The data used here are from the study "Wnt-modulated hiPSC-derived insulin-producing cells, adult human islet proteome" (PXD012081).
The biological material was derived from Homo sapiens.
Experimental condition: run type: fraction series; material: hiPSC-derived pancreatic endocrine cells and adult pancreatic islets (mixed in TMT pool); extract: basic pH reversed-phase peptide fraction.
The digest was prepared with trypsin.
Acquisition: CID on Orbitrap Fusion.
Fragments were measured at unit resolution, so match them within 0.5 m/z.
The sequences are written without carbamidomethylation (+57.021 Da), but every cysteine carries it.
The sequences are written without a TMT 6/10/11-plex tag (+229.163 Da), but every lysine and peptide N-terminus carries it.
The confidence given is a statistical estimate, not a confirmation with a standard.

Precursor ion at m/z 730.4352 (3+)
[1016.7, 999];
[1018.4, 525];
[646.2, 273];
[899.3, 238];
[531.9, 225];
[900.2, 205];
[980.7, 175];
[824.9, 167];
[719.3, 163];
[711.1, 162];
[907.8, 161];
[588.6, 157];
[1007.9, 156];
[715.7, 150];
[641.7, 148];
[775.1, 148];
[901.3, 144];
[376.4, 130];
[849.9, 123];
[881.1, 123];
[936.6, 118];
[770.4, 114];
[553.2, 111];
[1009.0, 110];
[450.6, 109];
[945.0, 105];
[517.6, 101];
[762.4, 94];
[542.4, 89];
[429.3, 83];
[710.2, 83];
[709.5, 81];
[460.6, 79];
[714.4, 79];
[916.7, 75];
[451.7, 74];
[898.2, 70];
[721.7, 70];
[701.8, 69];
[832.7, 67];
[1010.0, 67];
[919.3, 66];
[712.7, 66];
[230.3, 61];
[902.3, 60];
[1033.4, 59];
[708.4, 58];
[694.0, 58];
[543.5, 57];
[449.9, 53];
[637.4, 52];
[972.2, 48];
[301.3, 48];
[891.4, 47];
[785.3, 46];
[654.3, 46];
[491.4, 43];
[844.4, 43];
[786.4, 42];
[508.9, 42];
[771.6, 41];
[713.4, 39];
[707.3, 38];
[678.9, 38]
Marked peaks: y1 +K 376.4, y3 +VK 832.7, y4++ +S 460.6, y5++ +N 517.6, y6++ +A 553.2, y7++ +W 646.2, y9++ +EE 775.1, y10++ +V 824.9, y11++ +L 881.1, y12++ +Q 945.0, b1 +A 301.3, b2 +Q 429.3, b3 +L 542.4, b5 +VE 770.4, b6++ +E 450.6, b12++ 907.8, y2-H2O 715.7, y5-NH3 1016.7, b5 13C 771.6
Candidates, best first: {"AQLVEEWANSVKK": 0.99}
Formula: C91[13C]12H168N21[15N]3O27; Share of listed intensity explained: 41%; Bonds covered: 11 of 12; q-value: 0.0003; From protein: Neuroserpin (SERPINI1, Q99574); Taxon: Homo sapiens; Measured neutral mass: 2188.284 Da; Residues the ladder does not order: V11-K12